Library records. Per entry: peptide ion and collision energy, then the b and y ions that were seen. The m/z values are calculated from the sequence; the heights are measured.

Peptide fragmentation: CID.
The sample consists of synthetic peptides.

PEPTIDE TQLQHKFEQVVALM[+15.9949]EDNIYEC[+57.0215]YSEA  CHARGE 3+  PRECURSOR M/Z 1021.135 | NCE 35
304.661|1 b5++; 306.130|1 y3; 343.198|4 b3;
442.243|4 b7++; 469.193|6 y4; 471.256|5 b4;
570.793|7 b9++; 608.315|9 b5; 620.328|35 b10++;
629.224|13 y5; 669.862|100 b11++; 705.380|37 b12++;
736.410|14 b6; 758.266|19 y6; 761.922|73 b13++;
835.440|50 b14++; 883.478|24 b7; 899.961|24 b15++;
921.329|43 y7; 957.475|70 b16++; 1012.521|34 b8;
1014.496|1 b17++; 1034.414|4 y8; 1140.580|6 b9;
1148.456|13 y9; 1217.091|71 b20++; 1239.648|13 b10;
1263.483|11 y10; 1296.075|16 y21++; 1338.716|9 b11;
1360.104|6 y22++; 1392.526|17 y11; 1409.754|5 b12;
1416.646|8 y23++; 1422.154|21 b23++; 1480.676|5 y24++;
1486.676|4 b24++; 1522.838|8 b13; 1539.561|37 y12;
1652.646|16 y13; 1669.873|1 b14; 1723.683|36 y14;
1798.916|1 b15; 1822.751|9 y15; 1921.819|2 y16

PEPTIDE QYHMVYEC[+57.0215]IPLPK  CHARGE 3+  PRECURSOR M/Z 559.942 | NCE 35
215.098|1 b3++; 244.166|23 y2; 280.618|1 b4++;
284.197|3 y5++; 292.129|1 b2; 330.152|9 b5++;
357.250|8 y3; 364.212|13 y6++; 411.684|15 b6++;
428.733|27 y7++; 429.188|27 b3; 454.302|100 y4;
476.205|41 b7++; 510.265|55 y8++; 556.220|1 b8++;
559.799|1 y9++; 560.229|1 b4; 567.386|30 y5;
612.762|34 b9++; 625.320|1 y10++; 659.297|25 b5;
661.289|8 b10++; 717.831|10 b11++; 727.417|69 y6;
766.357|4 b12++; 775.381|6 y12++; 822.360|11 b6;
856.460|14 y7; 951.403|6 b7; 1019.523|10 y8;
1111.434|7 b8; 1118.591|1 y9; 1224.518|3 b9

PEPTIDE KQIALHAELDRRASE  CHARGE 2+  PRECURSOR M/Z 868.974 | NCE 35
257.161|1 b2; 306.130|1 y3; 370.245|2 b3;
441.282|3 b4; 446.256|1 b8++; 462.231|11 y4;
488.246|1 y8++; 554.366|8 b5; 560.311|1 b10++;
592.294|3 y10++; 618.332|77 y5; 638.362|2 b11++;
648.836|6 y11++; 684.355|7 y12++; 691.425|10 b6;
716.413|12 b12++; 733.359|2 y6; 740.897|6 y13++;
751.931|7 b13++; 762.462|9 b7; 795.447|32 b14++;
804.926|80 y14++; 846.443|12 y7; 891.505|14 b8;
975.485|2 y8; 1004.589|7 b9; 1046.522|3 y9;
1119.616|100 b10; 1183.581|3 y10; 1275.717|4 b11;
1296.666|1 y11; 1367.703|1 y12; 1480.787|1 y13;
1589.887|1 b14; 1608.845|1 y14

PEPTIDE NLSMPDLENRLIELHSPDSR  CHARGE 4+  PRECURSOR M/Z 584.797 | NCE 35
175.119|1 y1; 189.093|1 y3++; 228.134|32 b2;
233.445|1 y6+++; 237.619|1 y4++; 262.151|30 y2;
281.135|2 y5++; 314.154|1 y8+++; 315.166|7 b3;
349.664|3 y6++; 351.849|1 y9+++; 377.178|1 y3;
389.544|2 y10+++; 406.206|7 y7++; 441.577|1 y11+++;
446.207|3 b4; 474.231|10 y4; 479.592|5 y12+++;
522.606|4 y13+++; 527.270|4 y9++; 543.260|2 b5;
560.301|25 y14+++; 561.263|10 y5; 592.642|1 b15+++;
598.643|3 y15+++; 630.994|100 y16+++; 642.324|4 b11++;
654.003|3 b17+++; 658.286|3 b6; 661.862|1 y11++;
674.674|69 y17+++; 692.346|6 b18+++; 698.322|28 y6;
698.866|9 b12++; 721.356|3 b19+++; 741.379|9 y19+++;
763.388|13 b13++; 771.371|2 b7; 783.405|3 y13++;
811.406|3 y7; 819.930|2 b14++; 839.947|1 y14++;
888.459|1 b15++; 897.461|1 y15++; 900.413|1 b8;
940.448|1 y8; 945.987|4 y16++; 980.501|1 b17++;
1011.507|1 y17++; 1014.456|1 b9; 1038.015|1 b18++;
1053.532|1 y9; 1055.023|1 y18++; 1081.531|1 b19++;
1166.616|1 y10; 1170.557|1 b10; 1322.718|1 y11